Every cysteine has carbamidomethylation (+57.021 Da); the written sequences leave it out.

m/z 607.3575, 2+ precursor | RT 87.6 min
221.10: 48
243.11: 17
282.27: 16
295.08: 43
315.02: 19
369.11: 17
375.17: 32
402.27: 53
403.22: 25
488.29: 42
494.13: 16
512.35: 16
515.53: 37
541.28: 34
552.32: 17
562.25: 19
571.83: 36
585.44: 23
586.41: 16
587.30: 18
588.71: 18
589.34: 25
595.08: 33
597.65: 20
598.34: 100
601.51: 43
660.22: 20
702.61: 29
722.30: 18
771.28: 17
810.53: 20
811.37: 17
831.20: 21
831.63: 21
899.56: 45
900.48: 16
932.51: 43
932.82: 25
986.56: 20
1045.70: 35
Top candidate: APLTETLLLSR
How sure: 99%
Mods: none
Explained intensity: 39%
From protein: Nucleoside diphosphate kinase-like domain-containing protein (AB1Y20_022286, A0AB34JIX4)
Taxon: Prymnesium parvum
Residues whose order the peaks leave open: L9-R11
Labelled peaks:
  375.17 y3
  488.29 y4
  601.51 y5
  702.61 y6
  831.63 y7
  932.51 y8
  1045.70 y9
  571.83 y10^2
  282.27 b3
  512.35 b5
  585.44 a6
  598.34 prec-H2O^2

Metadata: Species of origin: Prymnesium parvum. Sample details: strain: 12B1; material: lyophilized cell pellet; extract: tryptic peptides (urea/SDS lysate). Digested with trypsin. Which instrument and fragmentation? Orbitrap Fusion and CID. Expect fragment mass errors of up to 0.5 m/z.